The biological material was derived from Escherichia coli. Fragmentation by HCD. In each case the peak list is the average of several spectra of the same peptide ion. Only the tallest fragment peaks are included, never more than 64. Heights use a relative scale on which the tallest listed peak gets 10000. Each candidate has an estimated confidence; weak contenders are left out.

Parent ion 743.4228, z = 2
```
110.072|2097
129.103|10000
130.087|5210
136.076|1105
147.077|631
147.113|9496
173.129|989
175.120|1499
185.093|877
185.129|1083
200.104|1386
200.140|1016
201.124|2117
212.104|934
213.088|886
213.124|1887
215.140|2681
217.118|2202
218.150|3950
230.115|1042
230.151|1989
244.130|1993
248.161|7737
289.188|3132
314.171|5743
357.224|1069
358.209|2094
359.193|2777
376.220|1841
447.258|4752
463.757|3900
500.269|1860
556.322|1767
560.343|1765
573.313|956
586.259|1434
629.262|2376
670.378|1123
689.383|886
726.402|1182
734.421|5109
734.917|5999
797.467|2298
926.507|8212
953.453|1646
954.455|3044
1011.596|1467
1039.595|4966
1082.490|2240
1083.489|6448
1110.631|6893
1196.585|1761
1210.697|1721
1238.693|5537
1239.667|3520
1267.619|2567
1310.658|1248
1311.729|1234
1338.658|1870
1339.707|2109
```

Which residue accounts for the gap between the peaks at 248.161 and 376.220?
The spacing comes out at 128.059. That corresponds to glutamine (Q), residue mass 128.059.

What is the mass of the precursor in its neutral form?
It is 1484.831 Da, since (m/z − 1.00728) × 2 gives that value.

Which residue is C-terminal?
Lysine, written K.

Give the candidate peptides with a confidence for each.
ISRAQLQEIAQTK
P(correct): 99%

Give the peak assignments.
129.103: y1-H2O | 147.113: y1 | 926.507: b8 | 248.161: y2 | 1110.631: b10 | 734.917: p-NH3^2 | 314.171: internal EIA | 1238.693: b11 | 130.087: y1-NH3 | 734.421: p-H2O^2 | 1039.595: b9 | 447.258: y4 | 463.757: b8^2 | 359.193: y3-NH3 | 797.467: b7 | 201.124: b2 | 358.209: y3-H2O | 230.151: y2-H2O | 376.220: y3 | 556.322: b5 | 560.343: y5 | 1210.697: a11 | 1011.596: a9 | 200.104: internal AQ | 670.378: b12^2 | 185.129: internal IA | 357.224: b3 | 230.115: internal QT | 173.129: a2 | 212.104: internal QT-H2O | 689.383: y6

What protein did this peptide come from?
Large ribosomal subunit protein uL11 (rplK, P0A7J7), residues 101 to 113.

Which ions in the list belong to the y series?
y1, y2, y3, y4, y5 and y6.

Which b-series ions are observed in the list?
b2, b3, b5, b7, b8, b9, b10, b11 and b12.

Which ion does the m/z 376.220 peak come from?
At m/z 376.220 the ion is y3, which denotes the last 3 residues (QTK), charge 1+.